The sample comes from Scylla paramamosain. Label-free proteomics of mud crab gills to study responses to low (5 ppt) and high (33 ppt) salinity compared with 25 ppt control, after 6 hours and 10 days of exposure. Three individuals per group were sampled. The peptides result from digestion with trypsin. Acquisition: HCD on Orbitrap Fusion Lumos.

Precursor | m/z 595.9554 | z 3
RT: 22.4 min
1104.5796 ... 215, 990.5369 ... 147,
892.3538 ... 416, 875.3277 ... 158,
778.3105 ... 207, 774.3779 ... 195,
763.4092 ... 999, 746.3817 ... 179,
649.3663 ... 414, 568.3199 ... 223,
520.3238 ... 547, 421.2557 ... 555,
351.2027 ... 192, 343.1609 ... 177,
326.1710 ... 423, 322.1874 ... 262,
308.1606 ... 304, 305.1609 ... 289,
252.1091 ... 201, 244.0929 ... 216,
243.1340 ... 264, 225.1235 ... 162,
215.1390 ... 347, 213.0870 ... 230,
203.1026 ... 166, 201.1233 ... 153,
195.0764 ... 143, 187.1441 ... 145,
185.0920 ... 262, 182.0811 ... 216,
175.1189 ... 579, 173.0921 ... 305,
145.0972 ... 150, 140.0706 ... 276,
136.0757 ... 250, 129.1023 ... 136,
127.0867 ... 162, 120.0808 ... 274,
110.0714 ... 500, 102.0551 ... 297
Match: ETEANHNNINEVVFR
Reliability: 99%
Calculated monoisotopic mass: 1784.8442 Da | Precursor mass error: +0.1 ppm | Explained intensity: 61% | Bonds covered: 8 of 14 | Organism: Scylla paramamosain
Identified fragments:
m/z 102.06: a1+
m/z 110.07: Imm-H
m/z 120.08: Imm-F
m/z 175.12: y1+
m/z 203.10: a2+
m/z 213.09: b2-H2O+
m/z 244.09: int NE
m/z 252.11: int NH
m/z 305.16: y2-NH3+
m/z 322.19: y2+
m/z 343.16: int NEV
m/z 421.26: y3+
m/z 520.32: y4+
m/z 649.37: y5+
m/z 746.38: y6-NH3+
m/z 763.41: y6+
m/z 778.31: b7-H2O+
m/z 892.35: b8-H2O+
m/z 990.54: y8+
m/z 1104.58: y9+